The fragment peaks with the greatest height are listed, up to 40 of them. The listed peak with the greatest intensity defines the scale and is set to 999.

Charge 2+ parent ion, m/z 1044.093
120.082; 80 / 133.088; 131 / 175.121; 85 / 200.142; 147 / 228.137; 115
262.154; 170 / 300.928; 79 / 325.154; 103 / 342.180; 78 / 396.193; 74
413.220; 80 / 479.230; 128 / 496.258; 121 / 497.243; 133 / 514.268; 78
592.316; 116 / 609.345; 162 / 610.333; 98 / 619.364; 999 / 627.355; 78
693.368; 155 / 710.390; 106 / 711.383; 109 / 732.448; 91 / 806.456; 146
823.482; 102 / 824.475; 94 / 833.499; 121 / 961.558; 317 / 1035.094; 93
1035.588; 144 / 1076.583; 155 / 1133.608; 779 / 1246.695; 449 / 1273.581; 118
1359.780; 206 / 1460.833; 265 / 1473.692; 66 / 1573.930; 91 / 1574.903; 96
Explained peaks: y1 = 175.121; y2 = 262.154; y5 = 619.364; y6 = 732.448; y7 = 833.499; y9 = 961.558; y10 = 1076.583; y11 = 1133.608; y12 = 1246.695; y13 = 1359.780; y14 = 1460.833; b2 = 228.137; b3 = 342.180; b4 = 413.220; b5 = 514.268; b6 = 627.355; b3-NH3 = 325.154; b4-NH3 = 396.193; b5-H2O = 496.258; b5-NH3 = 497.243; b6-H2O = 609.345; b6-NH3 = 610.333; b7-H2O = 710.390; b7-NH3 = 711.383; b8-H2O = 823.482; a2 = 200.142; parent-H2O++ = 1035.094; F immonium = 120.082; parent-H2O++ iso1 = 1035.588
Interpretation: QVNATLTLLGDGATIPFISR
Confidence: 99%
Close rivals: none in contention
Molecular formula: C93H155N25O29 | Intensity explained: 82% | Bond coverage: 15 of 19 | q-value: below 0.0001 | Measured neutral mass: 2086.171 Da | Order not fixed by the main ion series: Q1-V2, G12-A13, P16-I18

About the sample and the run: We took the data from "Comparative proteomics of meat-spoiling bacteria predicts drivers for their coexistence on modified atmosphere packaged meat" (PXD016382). Experimental condition: material: bacterial cells; medium: meat simulation medium; time: exponential growth phase. Enzymatic digestion was performed using trypsin. Note that the data were acquired on Q Exactive HF-X with HCD fragmentation.